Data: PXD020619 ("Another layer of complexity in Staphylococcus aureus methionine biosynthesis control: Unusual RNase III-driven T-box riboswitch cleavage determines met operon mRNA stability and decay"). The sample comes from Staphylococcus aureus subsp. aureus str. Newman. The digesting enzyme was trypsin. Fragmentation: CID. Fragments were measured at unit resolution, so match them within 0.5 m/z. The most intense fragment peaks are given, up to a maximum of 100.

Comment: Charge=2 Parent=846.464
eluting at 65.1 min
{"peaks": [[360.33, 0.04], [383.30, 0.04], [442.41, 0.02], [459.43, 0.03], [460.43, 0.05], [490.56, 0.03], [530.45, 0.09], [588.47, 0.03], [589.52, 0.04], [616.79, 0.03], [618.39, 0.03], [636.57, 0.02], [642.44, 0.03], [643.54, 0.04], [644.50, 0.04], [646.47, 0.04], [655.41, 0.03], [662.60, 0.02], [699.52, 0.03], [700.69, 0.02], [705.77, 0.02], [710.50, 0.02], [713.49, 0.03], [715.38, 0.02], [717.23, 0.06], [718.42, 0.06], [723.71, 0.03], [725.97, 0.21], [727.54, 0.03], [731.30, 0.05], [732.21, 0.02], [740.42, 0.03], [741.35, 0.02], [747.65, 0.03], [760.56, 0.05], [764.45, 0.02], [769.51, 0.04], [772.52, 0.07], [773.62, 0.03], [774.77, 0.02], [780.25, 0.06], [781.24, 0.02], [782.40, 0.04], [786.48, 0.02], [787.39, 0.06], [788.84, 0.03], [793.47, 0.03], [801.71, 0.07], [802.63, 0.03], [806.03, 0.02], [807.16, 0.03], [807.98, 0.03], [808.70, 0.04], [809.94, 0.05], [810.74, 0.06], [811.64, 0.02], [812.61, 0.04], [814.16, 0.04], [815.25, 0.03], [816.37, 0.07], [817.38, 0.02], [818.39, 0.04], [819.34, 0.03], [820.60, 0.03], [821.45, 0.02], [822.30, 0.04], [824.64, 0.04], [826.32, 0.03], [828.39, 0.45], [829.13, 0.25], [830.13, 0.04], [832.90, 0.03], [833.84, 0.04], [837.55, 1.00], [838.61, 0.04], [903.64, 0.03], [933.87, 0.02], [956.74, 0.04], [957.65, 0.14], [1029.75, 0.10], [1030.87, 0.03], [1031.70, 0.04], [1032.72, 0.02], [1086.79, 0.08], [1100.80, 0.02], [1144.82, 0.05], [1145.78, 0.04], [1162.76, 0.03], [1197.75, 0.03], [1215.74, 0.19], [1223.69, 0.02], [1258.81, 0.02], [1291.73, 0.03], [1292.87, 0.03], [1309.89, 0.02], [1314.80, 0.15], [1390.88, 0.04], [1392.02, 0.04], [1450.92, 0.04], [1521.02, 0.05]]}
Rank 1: QIK(+8)VEEGQEIFVEK(+8)
How sure: very high, 99%
Chemical formula: C63[13C]12H122N14[15N]4O25
Protein: Large ribosomal subunit protein bL21 (rplU, A6QHI9)
Protein positions: 11-24
Neutral mass: 1690.913 Da
Order taken from the database: Q1-I2, G7-Q8, V12-K14
Peak assignments: 360.33 b3-H2O; 383.30 y3; 459.43 b4-H2O; 460.43 b4-NH3; 530.45 y4; 588.47 b5-H2O; 589.52 b5-NH3; 643.54 y5; 718.42 b6-NH3; 725.97 y12^2+; 772.52 y6; 773.62 y6 iso1; 837.55 precursor-H2O^2+; 903.64 b8-NH3; 957.65 y8; 1031.70 b9-H2O; 1086.79 y9; 1144.82 b10-H2O; 1162.76 b10; 1197.75 y10-H2O; 1215.74 y10; 1291.73 b11-H2O; 1292.87 b11-NH3; 1309.89 b11; 1314.80 y11; 1390.88 b12-H2O; 1392.02 b12-H2O iso1; 1450.92 y12